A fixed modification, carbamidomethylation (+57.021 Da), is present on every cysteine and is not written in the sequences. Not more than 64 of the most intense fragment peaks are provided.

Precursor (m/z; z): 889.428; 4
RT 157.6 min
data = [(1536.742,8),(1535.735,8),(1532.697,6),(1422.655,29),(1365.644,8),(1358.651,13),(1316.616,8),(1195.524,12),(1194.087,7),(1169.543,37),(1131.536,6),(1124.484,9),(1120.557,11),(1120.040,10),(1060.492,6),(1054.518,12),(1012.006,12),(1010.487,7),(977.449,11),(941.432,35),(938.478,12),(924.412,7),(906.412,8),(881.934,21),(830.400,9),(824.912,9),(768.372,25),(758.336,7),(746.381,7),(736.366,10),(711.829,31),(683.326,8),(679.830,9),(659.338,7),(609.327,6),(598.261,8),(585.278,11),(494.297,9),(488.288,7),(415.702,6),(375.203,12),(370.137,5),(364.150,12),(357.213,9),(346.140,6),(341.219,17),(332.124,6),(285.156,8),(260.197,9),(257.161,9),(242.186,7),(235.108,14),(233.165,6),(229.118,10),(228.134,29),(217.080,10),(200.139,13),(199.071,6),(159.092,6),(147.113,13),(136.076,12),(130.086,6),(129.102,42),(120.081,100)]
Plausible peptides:
* KLDTNSD[-18.0106]GQLDFSEFLNLIGGLAM[+15.9949]ACHDSFLK, probability 80%
* another sequence or form, probability 20%
Fragment matches: 120.081 = imm(F) | 129.102 = y1-H2O | 130.086 = y1-NH3 | 147.113 = y1 | 199.071 = internal DT-H2O | 200.139 = internal LN-CO | 217.080 = internal DT | 228.134 = internal LN | 229.118 = internal LD | 235.108 = internal FS | 242.186 = b2 | 260.197 = y2 | 341.219 = internal LNL | 346.140 = internal FSE-H2O | 357.213 = b3 | 364.150 = internal FSE | 370.137 = internal SD[-18.0106]GQ | 375.203 = internal FLN | 488.288 = internal FLNL | 494.297 = y4 | 585.278 = b11^2+ | 598.261 = y10^2+ | 609.327 = y5 | 659.338 = b6 | 679.830 = y13-CH4SO^2+ | 683.326 = y12^2+ | 711.829 = y13^2+ | 746.381 = y6 | 758.336 = b14-NH3^2+ | 768.372 = y14^2+ | 824.912 = y15^2+ | 881.934 = y16^2+ | 906.412 = y7 | 924.412 = b9-NH3 | 938.478 = y17^2+ | 941.432 = b9 | 977.449 = y8 | 1010.487 = b18^2+ | 1012.006 = y18^2+ | 1054.518 = b10 | 1060.492 = y9-CH4SO | 1120.040 = y20^2+ | 1124.484 = y9 | 1169.543 = b11 | 1195.524 = y10 | 1316.616 = b12 | 1358.651 = y13-CH4SO | 1365.644 = y12 | 1422.655 = y13 | 1532.697 = b14 | 1535.735 = y14 | 1536.742 = y14 M+1

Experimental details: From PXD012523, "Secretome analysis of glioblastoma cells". Sample from Homo sapiens. The enzyme used for digestion was trypsin. Spectra were recorded on Q Exactive using HCD fragmentation.